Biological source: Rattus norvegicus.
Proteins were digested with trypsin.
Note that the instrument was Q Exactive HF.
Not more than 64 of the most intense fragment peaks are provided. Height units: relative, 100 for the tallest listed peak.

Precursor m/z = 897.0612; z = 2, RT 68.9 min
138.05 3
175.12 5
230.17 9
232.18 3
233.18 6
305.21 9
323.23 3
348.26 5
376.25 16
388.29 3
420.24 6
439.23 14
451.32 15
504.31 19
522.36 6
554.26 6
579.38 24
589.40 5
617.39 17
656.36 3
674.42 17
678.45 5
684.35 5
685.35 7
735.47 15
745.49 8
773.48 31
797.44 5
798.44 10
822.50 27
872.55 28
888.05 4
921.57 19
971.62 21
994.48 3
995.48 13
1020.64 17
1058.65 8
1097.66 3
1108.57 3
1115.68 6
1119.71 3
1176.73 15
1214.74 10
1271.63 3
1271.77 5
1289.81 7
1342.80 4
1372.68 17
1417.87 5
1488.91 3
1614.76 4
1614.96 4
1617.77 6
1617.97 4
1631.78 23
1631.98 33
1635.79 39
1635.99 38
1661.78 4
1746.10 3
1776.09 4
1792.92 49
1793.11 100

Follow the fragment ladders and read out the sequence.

The precursor m/z of 897.0612 at charge 2+ translates to a neutral mass of 1792.108 Da.

y ions: C-terminus first, starting mass water plus a proton (19.018):
y1 451.32: +432.30 = K(+304.21)
y2 522.36: +71.04 = A
y3 579.38: +57.02 = G
y4 678.45: +99.07 = V
y5 735.47: +57.02 = G
y6 822.50: +87.03 = S
y7 921.57: +99.07 = V
y8 1020.64: +99.07 = V
y9 1119.71: +99.07 = V
y10 1176.73: +57.02 = G
y11 1289.81: +113.08 = L/I
y12 1417.87: +128.06 = Q
Taking the last y ion from MH+ leaves 375.25 = A with the terminal +304.21

b ladder from the N-terminus, baseline proton = 1.007:
b1 376.25: +375.24 = A with the terminal +304.21
b2 504.31: +128.06 = Q
b3 617.39: +113.08 = L/I
b4 674.42: +57.03 = G
b5 773.48: +99.06 = V
b6 872.55: +99.07 = V
b7 971.62: +99.07 = V
b8 1058.65: +87.03 = S
b9 1115.68: +57.03 = G
b10 1214.74: +99.06 = V
b11 1271.77: +57.03 = G
b12 1342.80: +71.03 = A
From the last b ion to the whole peptide (MH+, less water): 432.30 = K(+304.21)

(+304.21)-AQLGVVVSGVGAK(+304.21), calculated mass 1792.107 Da, is the peptide that was matched. Telling L from I takes more than these masses.

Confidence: very high, 99%
Peaks accounted for: 1793.11 precursor, 773.48 b5, 872.55 b6, 822.50 y6, 579.38 y3, 971.62 b7, 504.31 b2, 921.57 y7, 674.42 b4, 1020.64 y8, 617.39 b3, 376.25 b1, 735.47 y5, 451.32 y1, 1176.73 y10, 1214.74 b10, 305.21 tag ion, 1058.65 b8, 745.49 a5, 1289.81 y11, 1115.68 b9, 522.36 y2, 678.45 y4, 348.26 a1, 1417.87 y12, 1271.77 b11, 589.40 a3, 1342.80 b12, 888.05 precursor-H2O²⁺, 1119.71 y9, 1097.66 b9-H2O
Probable second peptide in the scan: (+304.21)-DTYIPTIEDTYR [z=2] - 175.12 y1, 439.23 y3, 554.26 y4, 684.35 b3, 797.44 b4, 994.48 y8